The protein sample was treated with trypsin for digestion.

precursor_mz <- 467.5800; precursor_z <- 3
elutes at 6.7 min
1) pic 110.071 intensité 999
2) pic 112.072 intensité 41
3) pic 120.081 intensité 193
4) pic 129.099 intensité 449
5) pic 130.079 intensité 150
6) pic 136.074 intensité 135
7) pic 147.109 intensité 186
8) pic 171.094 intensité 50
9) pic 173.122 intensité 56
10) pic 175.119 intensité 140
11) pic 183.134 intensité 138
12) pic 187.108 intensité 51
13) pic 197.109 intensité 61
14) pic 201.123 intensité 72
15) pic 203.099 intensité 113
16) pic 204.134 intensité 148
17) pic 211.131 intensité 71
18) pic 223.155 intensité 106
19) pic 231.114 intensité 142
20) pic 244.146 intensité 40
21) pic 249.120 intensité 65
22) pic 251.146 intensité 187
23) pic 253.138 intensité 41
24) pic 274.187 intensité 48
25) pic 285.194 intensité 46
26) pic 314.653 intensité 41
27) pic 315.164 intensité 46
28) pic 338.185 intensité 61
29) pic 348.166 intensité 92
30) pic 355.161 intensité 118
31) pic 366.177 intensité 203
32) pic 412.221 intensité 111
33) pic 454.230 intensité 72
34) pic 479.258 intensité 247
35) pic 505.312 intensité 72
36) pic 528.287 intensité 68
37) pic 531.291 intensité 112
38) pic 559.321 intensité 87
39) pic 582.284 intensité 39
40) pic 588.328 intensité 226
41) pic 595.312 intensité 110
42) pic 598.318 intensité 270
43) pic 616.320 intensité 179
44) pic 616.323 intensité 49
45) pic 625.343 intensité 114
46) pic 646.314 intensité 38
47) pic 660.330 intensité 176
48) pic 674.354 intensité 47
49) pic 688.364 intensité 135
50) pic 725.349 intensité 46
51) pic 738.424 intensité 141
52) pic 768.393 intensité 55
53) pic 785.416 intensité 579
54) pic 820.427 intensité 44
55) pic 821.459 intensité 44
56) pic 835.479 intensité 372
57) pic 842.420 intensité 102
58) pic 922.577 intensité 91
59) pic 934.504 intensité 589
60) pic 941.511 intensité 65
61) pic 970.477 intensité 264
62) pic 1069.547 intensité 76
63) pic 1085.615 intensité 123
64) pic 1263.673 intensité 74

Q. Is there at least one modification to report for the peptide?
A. No, none.

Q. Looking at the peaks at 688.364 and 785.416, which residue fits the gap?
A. Gap 97.052: proline (P), residue mass 97.053.

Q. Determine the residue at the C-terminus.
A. Lysine (K)

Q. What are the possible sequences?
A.
1. HLDLHPEQVQGK	confident, 99%

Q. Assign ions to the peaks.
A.
imm(H)	110.071
y2-NH3	187.108
y2	204.134
a2	223.155
y3-NH3	315.164
a3	338.185
b3-H2O	348.166
internal-PEQ	355.161
b3	366.177
internal-PEQV	454.230
b4	479.258
y5	559.321
a5	588.328
b5	616.320
y6	688.364
y7-NH3	768.393
y7	785.416
b7	842.420
b8	970.477
b9	1069.547
y11	1263.673

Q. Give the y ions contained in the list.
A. y2, y5, y6, y7 and y11.

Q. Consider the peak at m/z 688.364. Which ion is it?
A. m/z 688.364 is due to y6, that is, the last 6 residues (EQVQGK), charge 1+.